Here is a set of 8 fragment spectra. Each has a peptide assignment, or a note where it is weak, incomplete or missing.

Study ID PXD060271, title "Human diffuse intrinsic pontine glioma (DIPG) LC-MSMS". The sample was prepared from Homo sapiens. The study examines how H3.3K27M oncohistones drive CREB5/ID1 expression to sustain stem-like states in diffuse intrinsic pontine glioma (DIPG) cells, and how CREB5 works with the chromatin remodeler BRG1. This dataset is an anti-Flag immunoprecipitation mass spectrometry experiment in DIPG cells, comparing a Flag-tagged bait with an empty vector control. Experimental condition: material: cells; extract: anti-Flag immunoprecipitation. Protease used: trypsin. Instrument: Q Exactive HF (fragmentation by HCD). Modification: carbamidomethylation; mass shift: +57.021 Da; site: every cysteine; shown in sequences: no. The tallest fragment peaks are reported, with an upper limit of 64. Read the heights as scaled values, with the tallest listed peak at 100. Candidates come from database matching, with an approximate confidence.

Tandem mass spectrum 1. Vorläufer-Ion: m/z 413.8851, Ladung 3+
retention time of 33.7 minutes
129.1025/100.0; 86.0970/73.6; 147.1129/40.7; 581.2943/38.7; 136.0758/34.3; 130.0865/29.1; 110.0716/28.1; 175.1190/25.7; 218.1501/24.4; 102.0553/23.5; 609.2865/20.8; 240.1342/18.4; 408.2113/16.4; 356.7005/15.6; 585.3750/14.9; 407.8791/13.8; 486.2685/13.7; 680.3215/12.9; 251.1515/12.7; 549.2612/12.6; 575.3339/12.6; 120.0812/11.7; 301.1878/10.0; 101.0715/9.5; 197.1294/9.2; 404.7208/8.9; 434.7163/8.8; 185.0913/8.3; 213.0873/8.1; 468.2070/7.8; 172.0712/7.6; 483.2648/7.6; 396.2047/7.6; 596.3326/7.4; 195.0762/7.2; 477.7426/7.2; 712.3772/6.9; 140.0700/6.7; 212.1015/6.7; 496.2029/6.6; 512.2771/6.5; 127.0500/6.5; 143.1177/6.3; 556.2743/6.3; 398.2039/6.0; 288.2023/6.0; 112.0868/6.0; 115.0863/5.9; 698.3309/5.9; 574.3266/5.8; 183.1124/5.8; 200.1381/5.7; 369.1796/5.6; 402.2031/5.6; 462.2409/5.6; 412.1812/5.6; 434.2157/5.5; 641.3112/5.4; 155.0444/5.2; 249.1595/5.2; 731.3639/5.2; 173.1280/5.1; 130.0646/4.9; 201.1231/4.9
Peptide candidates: unidentified

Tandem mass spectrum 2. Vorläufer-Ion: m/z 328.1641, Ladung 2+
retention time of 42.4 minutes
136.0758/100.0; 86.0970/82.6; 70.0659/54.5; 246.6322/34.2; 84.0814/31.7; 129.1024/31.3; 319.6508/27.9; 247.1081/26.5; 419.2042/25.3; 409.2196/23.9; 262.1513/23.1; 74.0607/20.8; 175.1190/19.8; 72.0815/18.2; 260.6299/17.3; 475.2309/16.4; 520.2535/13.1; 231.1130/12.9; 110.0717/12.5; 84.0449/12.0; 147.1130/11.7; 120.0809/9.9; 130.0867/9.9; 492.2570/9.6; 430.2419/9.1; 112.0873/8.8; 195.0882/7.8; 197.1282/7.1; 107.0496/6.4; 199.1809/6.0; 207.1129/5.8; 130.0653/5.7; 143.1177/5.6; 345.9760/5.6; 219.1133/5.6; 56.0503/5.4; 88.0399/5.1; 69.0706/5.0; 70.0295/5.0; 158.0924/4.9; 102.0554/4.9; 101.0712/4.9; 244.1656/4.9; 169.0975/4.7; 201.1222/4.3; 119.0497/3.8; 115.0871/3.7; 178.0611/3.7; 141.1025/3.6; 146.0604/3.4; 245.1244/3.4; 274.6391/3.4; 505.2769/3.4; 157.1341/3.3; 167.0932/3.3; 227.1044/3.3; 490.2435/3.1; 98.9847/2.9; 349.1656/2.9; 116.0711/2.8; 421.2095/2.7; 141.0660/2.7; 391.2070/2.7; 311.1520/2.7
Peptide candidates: no reliable match

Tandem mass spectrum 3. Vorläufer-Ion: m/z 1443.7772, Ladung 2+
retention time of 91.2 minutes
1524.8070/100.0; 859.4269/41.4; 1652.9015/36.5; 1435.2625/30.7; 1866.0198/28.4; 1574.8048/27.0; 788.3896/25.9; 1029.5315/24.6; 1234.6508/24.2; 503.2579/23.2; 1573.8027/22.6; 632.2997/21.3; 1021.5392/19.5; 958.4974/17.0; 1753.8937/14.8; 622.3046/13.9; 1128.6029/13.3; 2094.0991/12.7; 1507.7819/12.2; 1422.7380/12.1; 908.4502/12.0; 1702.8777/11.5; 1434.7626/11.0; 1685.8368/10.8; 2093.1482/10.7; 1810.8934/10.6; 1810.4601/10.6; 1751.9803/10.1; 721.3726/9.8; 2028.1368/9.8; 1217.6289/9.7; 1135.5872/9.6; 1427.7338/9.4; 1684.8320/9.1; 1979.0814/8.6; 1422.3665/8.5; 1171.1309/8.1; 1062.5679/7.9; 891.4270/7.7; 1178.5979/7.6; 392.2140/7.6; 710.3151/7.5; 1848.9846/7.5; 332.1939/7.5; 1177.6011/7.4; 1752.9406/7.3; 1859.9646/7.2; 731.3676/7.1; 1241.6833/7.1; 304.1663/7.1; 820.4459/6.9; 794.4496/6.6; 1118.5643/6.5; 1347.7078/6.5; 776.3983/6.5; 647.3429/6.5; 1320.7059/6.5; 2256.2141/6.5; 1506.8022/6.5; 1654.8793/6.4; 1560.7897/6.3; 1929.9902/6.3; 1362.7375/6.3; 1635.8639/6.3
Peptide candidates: no reliable match

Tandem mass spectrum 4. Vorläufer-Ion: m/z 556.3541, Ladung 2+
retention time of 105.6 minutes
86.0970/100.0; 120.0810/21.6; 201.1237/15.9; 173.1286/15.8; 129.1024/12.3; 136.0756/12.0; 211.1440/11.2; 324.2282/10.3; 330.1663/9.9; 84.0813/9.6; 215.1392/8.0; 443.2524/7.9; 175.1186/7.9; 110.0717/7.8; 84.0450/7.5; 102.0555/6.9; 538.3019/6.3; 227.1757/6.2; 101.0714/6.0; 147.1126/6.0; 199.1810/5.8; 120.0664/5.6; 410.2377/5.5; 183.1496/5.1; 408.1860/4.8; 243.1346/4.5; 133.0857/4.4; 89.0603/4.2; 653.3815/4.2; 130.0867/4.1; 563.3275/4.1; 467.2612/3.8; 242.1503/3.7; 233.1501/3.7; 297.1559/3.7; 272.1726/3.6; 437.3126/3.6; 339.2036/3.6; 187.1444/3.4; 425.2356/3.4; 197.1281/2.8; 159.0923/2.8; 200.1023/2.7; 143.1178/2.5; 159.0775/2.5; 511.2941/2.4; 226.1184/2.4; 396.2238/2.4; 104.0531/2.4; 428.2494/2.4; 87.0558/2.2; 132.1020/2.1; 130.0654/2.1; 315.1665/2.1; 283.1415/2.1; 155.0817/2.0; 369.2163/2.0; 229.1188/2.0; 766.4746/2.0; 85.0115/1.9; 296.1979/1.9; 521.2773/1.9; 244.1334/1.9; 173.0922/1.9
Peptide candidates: no reliable match

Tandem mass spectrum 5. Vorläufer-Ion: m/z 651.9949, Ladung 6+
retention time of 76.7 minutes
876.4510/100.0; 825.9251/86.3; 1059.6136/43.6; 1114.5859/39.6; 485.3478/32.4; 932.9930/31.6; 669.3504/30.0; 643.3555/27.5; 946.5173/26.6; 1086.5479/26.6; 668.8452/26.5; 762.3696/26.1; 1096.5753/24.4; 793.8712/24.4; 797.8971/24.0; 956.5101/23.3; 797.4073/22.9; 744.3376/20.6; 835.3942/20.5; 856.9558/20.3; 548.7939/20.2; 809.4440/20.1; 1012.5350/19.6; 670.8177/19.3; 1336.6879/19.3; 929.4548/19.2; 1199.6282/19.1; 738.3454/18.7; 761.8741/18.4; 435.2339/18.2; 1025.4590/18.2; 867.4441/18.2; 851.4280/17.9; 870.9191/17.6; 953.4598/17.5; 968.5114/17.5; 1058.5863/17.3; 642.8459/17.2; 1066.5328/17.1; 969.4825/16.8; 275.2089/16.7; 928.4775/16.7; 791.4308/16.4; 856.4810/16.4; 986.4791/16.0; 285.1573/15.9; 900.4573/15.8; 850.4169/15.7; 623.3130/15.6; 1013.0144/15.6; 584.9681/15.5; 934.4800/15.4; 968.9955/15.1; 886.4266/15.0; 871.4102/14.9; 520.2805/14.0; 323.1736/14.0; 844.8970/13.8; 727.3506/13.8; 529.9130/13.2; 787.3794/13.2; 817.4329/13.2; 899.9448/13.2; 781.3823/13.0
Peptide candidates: {"ANVM[+15.9949]SSQLHSLTHFSDISALTGGTVHLDEDQNPIKK": "90%"}
Modifications: oxidation on M4; Molecular formula: C167H268N48O58S; Monoisotopic mass: 3905.9218 Da; Precursor mass error: +1.0 ppm; Explained intensity: 34%; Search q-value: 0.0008; Taxon: Homo sapiens
Ion assignments: y16(2+) at 876.4510, y15(2+) at 825.9251, y4 at 485.3478, y17(2+) at 932.9930, y11(2+) iso1 at 669.3504, y9 at 1086.5479, y11(2+) at 668.8452, y14(2+) at 797.4073, y11 at 1336.6879, y10 at 1199.6282, y16-18(2+) at 867.4441, y18(2+) at 968.5114, y2 at 275.2089, b18(2+) at 986.4791, b3 at 285.1573

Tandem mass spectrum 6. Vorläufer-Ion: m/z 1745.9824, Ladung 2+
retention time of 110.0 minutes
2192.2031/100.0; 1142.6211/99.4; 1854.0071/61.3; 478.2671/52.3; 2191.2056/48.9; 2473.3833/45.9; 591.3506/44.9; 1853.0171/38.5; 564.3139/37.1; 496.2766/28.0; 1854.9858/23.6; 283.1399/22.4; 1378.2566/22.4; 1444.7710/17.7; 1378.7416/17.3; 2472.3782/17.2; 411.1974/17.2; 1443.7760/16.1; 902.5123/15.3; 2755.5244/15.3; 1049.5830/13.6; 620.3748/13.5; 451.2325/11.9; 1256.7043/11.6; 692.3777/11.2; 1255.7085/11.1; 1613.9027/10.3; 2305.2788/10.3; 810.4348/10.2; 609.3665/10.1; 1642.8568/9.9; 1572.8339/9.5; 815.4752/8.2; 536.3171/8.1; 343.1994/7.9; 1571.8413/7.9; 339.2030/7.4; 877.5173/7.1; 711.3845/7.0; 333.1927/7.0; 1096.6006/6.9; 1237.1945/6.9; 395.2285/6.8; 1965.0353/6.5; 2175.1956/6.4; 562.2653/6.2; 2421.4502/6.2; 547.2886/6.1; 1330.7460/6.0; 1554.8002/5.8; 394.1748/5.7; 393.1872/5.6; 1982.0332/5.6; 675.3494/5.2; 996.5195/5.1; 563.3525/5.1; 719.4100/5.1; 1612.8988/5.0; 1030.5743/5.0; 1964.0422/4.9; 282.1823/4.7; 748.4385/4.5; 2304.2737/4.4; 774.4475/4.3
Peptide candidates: {"[-17.0265]-QGLLTIQPGQPALPLQPLAQGMIPTELQQLWK": "90%"}
Modifications: cyclisation to pyroglutamate on the N-terminus; Molecular formula: C161H260N40O44S; Monoisotopic mass: 3489.9058 Da; Precursor mass error: +12.7 ppm; Explained intensity: 76%; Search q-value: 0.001; Taxon: Homo sapiens
Ion assignments: y19 iso1 at 2192.2031, y9 at 1142.6211, y16 iso1 at 1854.0071, b5-18 at 478.2671, y19 at 2191.2056, y22 iso1 at 2473.3833, b6-18 at 591.3506, y16 at 1853.0171, PGQPAL internal at 564.3139, b5 at 496.2766, QPG internal at 283.1399, y12 iso1 at 1444.7710, y22 at 2472.3782, QPGQ internal at 411.1974, y12 at 1443.7760, PALPLQ internal at 620.3748, PGQPA internal at 451.2325, y10 iso1 at 1256.7043, y10 at 1255.7085, y20 iso1 at 2305.2788, b6 at 609.3665, y14 at 1642.8568, y13 iso1 at 1572.8339, y6 at 815.4752, TIQ internal at 343.1994, y13 at 1571.8413, IQP internal at 339.2030, y2 at 333.1927, b4 at 395.2285, y17-17 iso1 at 1965.0353, y13-17 at 1554.8002, b7-18 at 719.4100, y17-17 at 1964.0422, PAL internal at 282.1823, y20 at 2304.2737

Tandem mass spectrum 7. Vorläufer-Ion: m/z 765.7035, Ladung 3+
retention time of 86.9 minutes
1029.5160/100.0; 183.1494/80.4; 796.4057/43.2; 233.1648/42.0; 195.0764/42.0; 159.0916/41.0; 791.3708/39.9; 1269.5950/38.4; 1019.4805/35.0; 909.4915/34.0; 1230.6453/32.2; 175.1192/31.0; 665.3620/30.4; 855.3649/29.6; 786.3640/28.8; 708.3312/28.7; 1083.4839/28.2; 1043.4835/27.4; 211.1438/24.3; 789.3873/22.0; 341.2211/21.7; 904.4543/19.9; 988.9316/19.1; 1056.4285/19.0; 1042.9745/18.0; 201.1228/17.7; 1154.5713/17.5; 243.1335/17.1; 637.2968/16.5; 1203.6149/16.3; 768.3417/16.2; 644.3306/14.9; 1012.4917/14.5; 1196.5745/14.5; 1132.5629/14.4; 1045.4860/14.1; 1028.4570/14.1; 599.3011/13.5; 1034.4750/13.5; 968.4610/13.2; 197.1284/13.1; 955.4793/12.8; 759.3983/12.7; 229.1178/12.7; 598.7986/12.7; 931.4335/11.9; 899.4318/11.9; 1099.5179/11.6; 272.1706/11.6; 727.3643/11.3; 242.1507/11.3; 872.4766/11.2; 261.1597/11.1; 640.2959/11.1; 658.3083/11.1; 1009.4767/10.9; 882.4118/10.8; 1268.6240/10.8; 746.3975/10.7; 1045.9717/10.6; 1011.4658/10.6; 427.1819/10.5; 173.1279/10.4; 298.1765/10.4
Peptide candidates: {"QEDVSVQLEALDIM[+15.9949]ADM[+15.9949]LSR": "99%"}
Modifications: oxidation on M14 and oxidation on M17; Molecular formula: C94H159N25O37S2; Monoisotopic mass: 2294.0770 Da; Precursor mass error: +5.1 ppm; Explained intensity: 29%; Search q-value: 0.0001; Taxon: Homo sapiens
Ion assignments: y7-64 at 791.3708, y18(2+) at 1019.4805, y1 at 175.1192, y7 at 855.3649, b7 at 786.3640, y6 at 708.3312, y9 at 1083.4839, VQL internal at 341.2211, y8-64 at 904.4543, y5 at 637.2968, b7-18 at 768.3417, y10 at 1196.5745, y10-64 at 1132.5629, y8 at 968.4610, b8 at 899.4318, b10 at 1099.5179, b6-18 at 640.2959, b6 at 658.3083, b8-17 at 882.4118, b9-17 at 1011.4658

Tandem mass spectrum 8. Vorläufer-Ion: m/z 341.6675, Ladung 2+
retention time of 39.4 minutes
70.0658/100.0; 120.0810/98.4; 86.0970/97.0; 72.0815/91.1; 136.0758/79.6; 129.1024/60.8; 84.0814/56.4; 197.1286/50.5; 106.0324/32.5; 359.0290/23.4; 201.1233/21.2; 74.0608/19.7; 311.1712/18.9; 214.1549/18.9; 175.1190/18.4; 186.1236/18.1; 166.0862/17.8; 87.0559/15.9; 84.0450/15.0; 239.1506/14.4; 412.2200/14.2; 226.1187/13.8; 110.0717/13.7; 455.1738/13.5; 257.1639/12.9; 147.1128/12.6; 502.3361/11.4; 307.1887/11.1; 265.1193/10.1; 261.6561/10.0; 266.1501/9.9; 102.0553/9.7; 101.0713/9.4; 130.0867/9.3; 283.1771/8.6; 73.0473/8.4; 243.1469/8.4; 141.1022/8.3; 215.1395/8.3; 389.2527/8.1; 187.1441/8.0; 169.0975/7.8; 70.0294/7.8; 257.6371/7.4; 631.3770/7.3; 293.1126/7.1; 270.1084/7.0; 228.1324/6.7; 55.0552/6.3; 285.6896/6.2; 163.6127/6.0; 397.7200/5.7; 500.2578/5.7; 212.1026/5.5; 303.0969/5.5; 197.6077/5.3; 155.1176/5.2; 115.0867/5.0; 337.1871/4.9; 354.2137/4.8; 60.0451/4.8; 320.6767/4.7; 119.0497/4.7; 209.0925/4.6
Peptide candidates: no confident match